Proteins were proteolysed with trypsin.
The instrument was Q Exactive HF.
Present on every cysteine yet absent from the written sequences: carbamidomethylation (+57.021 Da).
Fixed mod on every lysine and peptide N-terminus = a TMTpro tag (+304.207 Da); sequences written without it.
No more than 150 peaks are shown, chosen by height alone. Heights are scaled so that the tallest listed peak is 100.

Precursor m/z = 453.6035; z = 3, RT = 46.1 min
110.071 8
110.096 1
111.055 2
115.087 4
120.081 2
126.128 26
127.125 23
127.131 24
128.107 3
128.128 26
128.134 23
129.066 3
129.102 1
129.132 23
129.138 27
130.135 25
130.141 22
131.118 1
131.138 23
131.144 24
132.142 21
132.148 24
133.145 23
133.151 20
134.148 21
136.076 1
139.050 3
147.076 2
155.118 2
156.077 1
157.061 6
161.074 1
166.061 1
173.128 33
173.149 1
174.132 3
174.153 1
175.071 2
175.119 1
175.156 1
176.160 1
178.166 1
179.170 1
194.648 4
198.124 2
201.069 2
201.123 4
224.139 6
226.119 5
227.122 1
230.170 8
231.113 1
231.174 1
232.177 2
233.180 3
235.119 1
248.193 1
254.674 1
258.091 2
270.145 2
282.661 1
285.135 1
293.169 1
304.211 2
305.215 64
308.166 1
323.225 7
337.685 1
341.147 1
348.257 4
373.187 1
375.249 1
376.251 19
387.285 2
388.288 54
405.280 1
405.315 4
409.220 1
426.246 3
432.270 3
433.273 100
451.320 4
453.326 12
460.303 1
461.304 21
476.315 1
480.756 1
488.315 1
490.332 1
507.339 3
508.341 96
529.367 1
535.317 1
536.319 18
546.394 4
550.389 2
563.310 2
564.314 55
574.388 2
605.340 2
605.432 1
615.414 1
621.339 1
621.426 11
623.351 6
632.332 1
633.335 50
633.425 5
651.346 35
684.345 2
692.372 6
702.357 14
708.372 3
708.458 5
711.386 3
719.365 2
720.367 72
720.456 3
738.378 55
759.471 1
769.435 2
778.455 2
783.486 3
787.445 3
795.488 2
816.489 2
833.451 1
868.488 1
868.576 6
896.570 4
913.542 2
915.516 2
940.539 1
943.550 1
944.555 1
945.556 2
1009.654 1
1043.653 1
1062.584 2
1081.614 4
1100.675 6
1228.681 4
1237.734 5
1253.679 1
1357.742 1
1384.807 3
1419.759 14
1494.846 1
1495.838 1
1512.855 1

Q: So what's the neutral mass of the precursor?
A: Evaluating 3 × (m/z − 1.00728) gives 1357.789 Da.

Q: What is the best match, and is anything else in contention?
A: AGMSSLKG
Confidence: confident

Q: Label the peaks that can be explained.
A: 126.128 -> reporter, 127.125 -> reporter, 127.131 -> reporter, 128.128 -> reporter, 128.134 -> reporter, 129.132 -> reporter, 129.138 -> reporter, 130.135 -> reporter, 130.141 -> reporter, 131.138 -> reporter, 131.144 -> reporter, 132.142 -> reporter, 132.148 -> reporter, 133.145 -> reporter, 133.151 -> reporter, 134.148 -> reporter, 147.076 -> SS-CO internal, 157.061 -> SS-H2O internal, 173.128 -> SL-CO internal, 174.132 -> SL-CO internal M+1, 175.071 -> SS internal, 201.123 -> SL internal, 254.674 -> y2(2+), 305.215 -> intact tag, 348.257 -> a1, 376.251 -> b1, 405.280 -> a2, 433.273 -> b2, 490.332 -> y2-H2O, 508.341 -> y2, 536.319 -> a3, 546.394 -> LK internal, 564.314 -> b3, 615.414 -> SLK-H2O internal, 621.426 -> y3, 623.351 -> a4, 633.335 -> b4-H2O, 633.425 -> SLK internal, 651.346 -> b4, 708.458 -> y4, 720.367 -> b5-H2O, 720.456 -> SSLK internal, 738.378 -> b5, 795.488 -> y5, 833.451 -> b6-H2O

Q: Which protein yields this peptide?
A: T-complex protein 1 subunit zeta (Cct6a, F7ELS2), residues 556 to 563.

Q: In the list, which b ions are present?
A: b1, b2, b3, b4 and b5.

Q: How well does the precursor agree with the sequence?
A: Since the calculated m/z is 453.6034, the error works out to +0.1 ppm.

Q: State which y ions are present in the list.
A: y2, y3, y4 and y5.